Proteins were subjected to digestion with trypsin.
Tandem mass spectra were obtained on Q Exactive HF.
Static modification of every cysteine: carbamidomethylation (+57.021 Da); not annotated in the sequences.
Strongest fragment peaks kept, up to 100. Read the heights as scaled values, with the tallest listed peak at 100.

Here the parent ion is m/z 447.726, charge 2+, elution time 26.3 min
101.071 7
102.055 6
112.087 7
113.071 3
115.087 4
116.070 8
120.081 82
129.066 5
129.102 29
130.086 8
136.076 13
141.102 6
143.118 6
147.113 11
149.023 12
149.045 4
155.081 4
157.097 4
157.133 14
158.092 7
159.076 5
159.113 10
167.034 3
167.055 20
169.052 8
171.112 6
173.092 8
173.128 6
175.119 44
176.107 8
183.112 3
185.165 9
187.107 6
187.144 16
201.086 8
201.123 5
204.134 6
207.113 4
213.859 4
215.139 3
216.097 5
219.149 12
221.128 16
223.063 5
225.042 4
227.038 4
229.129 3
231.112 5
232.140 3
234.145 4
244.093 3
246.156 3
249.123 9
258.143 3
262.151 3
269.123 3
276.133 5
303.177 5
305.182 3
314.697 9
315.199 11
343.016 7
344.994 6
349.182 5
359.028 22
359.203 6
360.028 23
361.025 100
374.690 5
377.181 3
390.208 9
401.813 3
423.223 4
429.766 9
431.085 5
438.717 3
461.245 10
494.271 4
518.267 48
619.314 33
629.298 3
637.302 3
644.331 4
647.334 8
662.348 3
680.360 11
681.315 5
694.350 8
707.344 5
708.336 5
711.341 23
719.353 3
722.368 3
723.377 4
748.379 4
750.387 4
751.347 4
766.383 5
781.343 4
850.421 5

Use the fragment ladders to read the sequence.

The precursor has m/z 447.726 and charge 2+, which gives a neutral mass of 893.437 Da.

Take water plus a proton (19.018) as the start and read the y series from the C-terminus:
y1 175.119: +156.101 = R
y2 232.140: +57.021 = G
y3 303.177: +71.037 = A
y4 390.208: +87.031 = S
y5 461.245: +71.037 = A
y6 518.267: +57.022 = G
y7 619.314: +101.047 = T
y8 766.383: +147.069 = F
From the end of the y ladder to the whole peptide (MH+): 128.06 = a gap consistent with Q, or A + G

b-ion ladder, read starting at the N-terminus, from a single proton (1.007):
b? 129.066: +128.059 = a gap consistent with Q, or A + G
b? 276.133: +147.067 = F
b? 377.181: +101.048 = T

So far the sequence reads <128.059>FTGASAGR, with masses in place of the unread parts.

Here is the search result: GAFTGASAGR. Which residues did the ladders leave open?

- GA: calculated 128.059, observed 128.059
Its calculated mass is 893.436 Da, and the precursor gives 893.437.

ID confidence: confident
Matched peaks:
m/z 101.071: a2
m/z 112.087: Imm-R-NH3
m/z 120.081: Imm-F
m/z 129.066: b2
m/z 158.092: y1-NH3
m/z 175.119: y1
m/z 216.097: int GAS
m/z 232.140: y2
m/z 276.133: b3
m/z 303.177: y3
m/z 374.690: y8-H2O²⁺
m/z 377.181: b4
m/z 390.208: y4
m/z 438.717: p-H2O²⁺
m/z 461.245: y5
m/z 518.267: y6
m/z 619.314: y7
m/z 748.379: y8-H2O
m/z 766.383: y8